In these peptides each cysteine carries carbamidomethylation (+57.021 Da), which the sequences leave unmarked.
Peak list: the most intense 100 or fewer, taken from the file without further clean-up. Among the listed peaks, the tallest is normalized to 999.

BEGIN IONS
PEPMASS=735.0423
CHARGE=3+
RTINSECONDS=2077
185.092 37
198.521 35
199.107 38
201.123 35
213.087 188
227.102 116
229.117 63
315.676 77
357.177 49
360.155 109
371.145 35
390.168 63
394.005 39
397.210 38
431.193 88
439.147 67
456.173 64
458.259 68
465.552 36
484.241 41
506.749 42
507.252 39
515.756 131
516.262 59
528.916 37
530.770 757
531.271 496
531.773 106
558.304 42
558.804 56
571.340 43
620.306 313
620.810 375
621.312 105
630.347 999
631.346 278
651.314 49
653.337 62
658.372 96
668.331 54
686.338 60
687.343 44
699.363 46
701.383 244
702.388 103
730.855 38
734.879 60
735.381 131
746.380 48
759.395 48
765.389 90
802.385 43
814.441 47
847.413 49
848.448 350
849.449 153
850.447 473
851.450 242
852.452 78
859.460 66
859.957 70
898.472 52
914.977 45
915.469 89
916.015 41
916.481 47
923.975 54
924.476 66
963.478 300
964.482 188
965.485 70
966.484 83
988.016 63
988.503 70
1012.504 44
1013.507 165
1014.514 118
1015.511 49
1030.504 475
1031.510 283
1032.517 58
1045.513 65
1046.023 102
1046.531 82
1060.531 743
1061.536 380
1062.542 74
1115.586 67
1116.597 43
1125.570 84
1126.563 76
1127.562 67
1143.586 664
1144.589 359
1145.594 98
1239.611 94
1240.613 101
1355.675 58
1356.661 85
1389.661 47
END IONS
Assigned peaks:
m/z 630.35: y6
m/z 315.68: y6++
m/z 701.38: y7 +A
m/z 848.45: y8 +F
m/z 963.48: y9 +D
m/z 1060.53: y10 +P
m/z 530.77: y10++
m/z 759.40: y14++
m/z 859.46: y16++ +SL
m/z 923.98: y17++ +E
m/z 1045.51: y19++ +DQ
m/z 229.12: b2 +LD
m/z 357.18: b3 +Q
m/z 686.34: b6 +ESL
m/z 915.47: b8 +KT
m/z 1030.50: b9 +D
m/z 515.76: b9++
m/z 1143.59: b10 +I
m/z 1355.68: b12 +PD
m/z 458.26: y4-H2O
m/z 850.45: y16-H2O++
m/z 914.98: y17-H2O++
m/z 668.33: b6-H2O
m/z 1012.50: b9-H2O
m/z 506.75: b9-H2O++
m/z 1125.57: b10-H2O
m/z 201.12: a2
m/z 185.09: internal PD-CO
m/z 213.09: internal PD
m/z 360.16: internal PDF
m/z 431.19: internal PDFA
m/z 484.24: internal PGDTL
m/z 507.25: b9-H2O++ isotope
m/z 516.26: b9++ isotope
m/z 531.27: y10++ isotope
m/z 531.77: y10++ 2nd isotope
m/z 631.35: y6 isotope
m/z 687.34: b6 isotope
m/z 702.39: y7 isotope
m/z 849.45: y8 isotope
m/z 859.96: y16++ isotope
m/z 924.48: y17++ isotope
m/z 964.48: y9 isotope
m/z 965.49: y9 2nd isotope
m/z 966.48: y9 3rd isotope
m/z 1031.51: b9 isotope
m/z 1032.52: b9 2nd isotope
m/z 1046.02: y19++ isotope
m/z 1046.53: y19++ 2nd isotope
m/z 1061.54: y10 isotope
m/z 1062.54: y10 2nd isotope
m/z 1126.56: b10-H2O isotope
m/z 1127.56: b10-H2O 2nd isotope
m/z 1144.59: b10 isotope
m/z 1145.59: b10 2nd isotope
Potential peptides:
  LDQESLKTDIPDFAPGDTLK	99%
Molecular formula: C97H155N23O35; Monoisotopic mass: 2202.1056 Da; Matched intensity: 73%; Bonds covered: 12 of 19; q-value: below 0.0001; Protein match: Large ribosomal subunit protein bL19 (rplS, A0A0D8FVM7); Residues: 7-26; Protein's organism: Ferrimicrobium acidiphilum

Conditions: Origin (species): Ferrimicrobium acidiphilum DSM 19497. Recorded for this sample: strain: DSM 19497; material: cells. Digestion protease: trypsin. The instrument in this experiment was Orbitrap Fusion; ions were fragmented by HCD.